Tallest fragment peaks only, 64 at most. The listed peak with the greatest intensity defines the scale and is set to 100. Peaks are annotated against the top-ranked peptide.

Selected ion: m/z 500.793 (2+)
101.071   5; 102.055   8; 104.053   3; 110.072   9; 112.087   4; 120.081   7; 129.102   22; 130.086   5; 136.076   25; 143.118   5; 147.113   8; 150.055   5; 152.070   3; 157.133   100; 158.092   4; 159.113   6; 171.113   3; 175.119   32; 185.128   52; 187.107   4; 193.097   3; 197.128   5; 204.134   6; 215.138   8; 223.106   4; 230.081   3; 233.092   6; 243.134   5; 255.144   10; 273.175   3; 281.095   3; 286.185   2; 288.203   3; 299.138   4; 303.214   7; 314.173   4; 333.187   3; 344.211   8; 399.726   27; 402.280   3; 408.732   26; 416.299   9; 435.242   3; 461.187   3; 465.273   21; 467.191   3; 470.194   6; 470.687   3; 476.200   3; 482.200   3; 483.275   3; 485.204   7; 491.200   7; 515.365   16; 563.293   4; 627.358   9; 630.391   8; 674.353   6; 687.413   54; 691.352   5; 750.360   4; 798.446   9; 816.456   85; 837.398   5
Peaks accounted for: y1 175.119, y2 303.214, y3 416.299, y4 515.365, y5 630.391, y6 687.413, y6²⁺ 344.211, y7 816.456, y7²⁺ 408.732, y8²⁺ 465.273, b2 185.128, b3 314.173, y1-NH3 158.092, y2-NH3 286.185, y7-H2O 798.446, y7-H2O²⁺ 399.726, a2 157.133, int(LE-CO) 215.138, int(LE) 243.134, imm E 102.055, imm R-NH3 112.087
Potential peptides: {"ALEGDVIKR": "confident, 99%"}
Formula: C43H77N13O14; Theoretical neutral mass: 999.5713 Da; Matched intensity: 67%; Backbone bonds with an ion: 8 of 8; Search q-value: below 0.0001; Precursor neutral mass: 999.571 Da; Order not fixed by the main ion series: none

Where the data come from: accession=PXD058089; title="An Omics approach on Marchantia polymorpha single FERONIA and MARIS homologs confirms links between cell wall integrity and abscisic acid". The sample derives from Marchantia polymorpha. Proteolysis: trypsin. Fragment spectra were generated by HCD and measured on Q Exactive Plus.